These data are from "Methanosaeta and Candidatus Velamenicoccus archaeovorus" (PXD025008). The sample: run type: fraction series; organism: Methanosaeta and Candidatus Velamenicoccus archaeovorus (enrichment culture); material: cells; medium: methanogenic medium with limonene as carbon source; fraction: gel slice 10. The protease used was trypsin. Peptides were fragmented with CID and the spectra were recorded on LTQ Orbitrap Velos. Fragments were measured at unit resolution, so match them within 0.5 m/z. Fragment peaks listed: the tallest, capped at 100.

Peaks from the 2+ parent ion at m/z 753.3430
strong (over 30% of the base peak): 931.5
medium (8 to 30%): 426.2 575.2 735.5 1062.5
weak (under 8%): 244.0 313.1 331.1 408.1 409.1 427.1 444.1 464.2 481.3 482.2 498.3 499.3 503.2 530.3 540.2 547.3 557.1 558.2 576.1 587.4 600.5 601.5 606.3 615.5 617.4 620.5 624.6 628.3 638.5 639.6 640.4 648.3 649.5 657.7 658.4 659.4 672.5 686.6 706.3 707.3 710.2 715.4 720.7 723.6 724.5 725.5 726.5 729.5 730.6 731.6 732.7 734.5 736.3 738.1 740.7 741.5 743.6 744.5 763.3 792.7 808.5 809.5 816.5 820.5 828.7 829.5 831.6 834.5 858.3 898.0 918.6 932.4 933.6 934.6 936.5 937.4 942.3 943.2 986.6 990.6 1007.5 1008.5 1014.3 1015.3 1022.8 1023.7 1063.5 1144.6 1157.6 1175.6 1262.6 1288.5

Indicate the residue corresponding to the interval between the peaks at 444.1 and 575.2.
Gap: 131.1 | Match: methionine (M) | Residue mass: 131.0

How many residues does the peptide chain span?
14 amino acid residues.

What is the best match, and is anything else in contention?
  NESLMPADPAMMAK: 0.99

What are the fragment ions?
931.5 y9
1062.5 y10
575.2 b5
426.2 b4-H2O
932.4 y9 iso1
648.3 y6
557.1 b5-H2O
444.1 b4
313.1 b3-H2O
1262.6 y12
1175.6 y11
858.3 b8
1063.5 y10 iso1
244.0 b2
547.3 a5
649.5 y6 iso1
576.1 b5 iso1